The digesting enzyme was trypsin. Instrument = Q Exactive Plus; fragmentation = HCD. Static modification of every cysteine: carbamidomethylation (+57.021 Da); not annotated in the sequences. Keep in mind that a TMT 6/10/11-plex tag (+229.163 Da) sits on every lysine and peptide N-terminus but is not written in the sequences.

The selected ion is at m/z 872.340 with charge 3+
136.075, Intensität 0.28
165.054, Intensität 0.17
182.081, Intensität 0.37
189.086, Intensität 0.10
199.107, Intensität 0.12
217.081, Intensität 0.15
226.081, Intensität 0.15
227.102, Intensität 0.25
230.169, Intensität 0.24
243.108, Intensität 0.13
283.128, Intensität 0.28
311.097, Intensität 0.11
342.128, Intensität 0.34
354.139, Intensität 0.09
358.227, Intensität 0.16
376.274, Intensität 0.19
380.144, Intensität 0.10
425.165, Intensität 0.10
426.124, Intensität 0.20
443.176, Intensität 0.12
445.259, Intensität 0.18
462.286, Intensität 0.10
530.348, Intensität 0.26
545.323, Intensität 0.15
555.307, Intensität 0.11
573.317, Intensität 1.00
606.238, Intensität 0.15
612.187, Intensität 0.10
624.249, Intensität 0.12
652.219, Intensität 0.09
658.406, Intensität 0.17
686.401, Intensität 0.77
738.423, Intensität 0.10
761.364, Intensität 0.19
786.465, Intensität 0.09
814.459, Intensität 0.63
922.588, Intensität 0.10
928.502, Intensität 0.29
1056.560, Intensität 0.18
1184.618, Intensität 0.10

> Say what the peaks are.
182.081,y1+
283.128,y2+
624.249,y5+
358.227,b1+
445.259,b2+
573.317,b3+
686.401,b4+
814.459,b5+
928.502,b6+
1056.560,b7+
1184.618,b8+
380.144,y3-H2O+
606.238,y5-H2O+
555.307,b3-H2O+
545.323,a3+
658.406,a4+
786.465,a5+
189.086,internal DT-CO
199.107,internal PE-CO
217.081,internal DT
227.102,internal PE
243.108,internal QN
342.128,internal DPE
443.176,internal PEDT
136.075,imm. Y
230.169,intact tag

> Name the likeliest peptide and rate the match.
QSQIQNQQGEDS[+79.9663]GS[+79.9663]DPEDTY
Estimated confidence: very strong
Alternatives: none found

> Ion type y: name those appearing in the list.
y1, y2 and y5.

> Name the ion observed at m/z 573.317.
m/z 573.317 corresponds to b3+, i.e. the first 3 residues (QSQ), charge 1+.